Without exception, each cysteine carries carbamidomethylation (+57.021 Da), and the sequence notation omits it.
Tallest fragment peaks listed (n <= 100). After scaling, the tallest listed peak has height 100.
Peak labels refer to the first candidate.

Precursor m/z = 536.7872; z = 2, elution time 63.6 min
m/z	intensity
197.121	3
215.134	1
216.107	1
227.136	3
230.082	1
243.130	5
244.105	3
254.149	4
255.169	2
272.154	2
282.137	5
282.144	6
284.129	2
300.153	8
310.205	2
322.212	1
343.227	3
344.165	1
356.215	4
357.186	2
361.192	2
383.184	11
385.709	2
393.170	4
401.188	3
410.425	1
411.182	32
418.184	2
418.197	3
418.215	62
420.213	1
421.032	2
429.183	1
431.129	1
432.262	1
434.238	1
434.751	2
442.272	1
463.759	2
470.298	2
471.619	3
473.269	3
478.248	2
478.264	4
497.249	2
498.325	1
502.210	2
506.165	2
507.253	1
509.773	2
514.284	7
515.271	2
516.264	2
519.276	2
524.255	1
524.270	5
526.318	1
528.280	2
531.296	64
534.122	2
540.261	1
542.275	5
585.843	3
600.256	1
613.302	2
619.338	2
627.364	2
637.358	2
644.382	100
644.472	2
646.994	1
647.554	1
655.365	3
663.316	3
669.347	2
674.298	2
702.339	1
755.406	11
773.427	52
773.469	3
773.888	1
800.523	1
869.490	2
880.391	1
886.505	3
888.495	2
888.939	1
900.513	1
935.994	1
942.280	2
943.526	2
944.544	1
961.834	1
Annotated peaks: 243.130 -> int LE; 244.105 -> int GW; 272.154 -> a3; 282.144 -> b3-H2O; 300.153 -> b3; 344.165 -> y2-NH3; 356.215 -> int LEL; 357.186 -> int LGW; 361.192 -> y2; 401.188 -> y3-NH3; 411.182 -> b4-H2O; 418.215 -> y3; 434.751 -> y7-H2O^2; 463.759 -> y8-NH3^2; 514.284 -> a5; 524.270 -> b5-H2O; 528.280 -> parent-NH3^2; 531.296 -> y4; 542.275 -> b5; 627.364 -> y5-NH3; 637.358 -> b6-H2O; 644.382 -> y5; 655.365 -> b6; 755.406 -> y6-H2O; 773.427 -> y6; 869.490 -> y7-NH3; 886.505 -> y7; 943.526 -> y8
Peptide call: EGLELLGWR [99%]
Modifications: none
Formula: C49H77N13O14
Theoretical neutral mass: 1071.5713 Da
Matched intensity: 75%
Stretches of unproven order: W8-R9

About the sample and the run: Digestion: trypsin.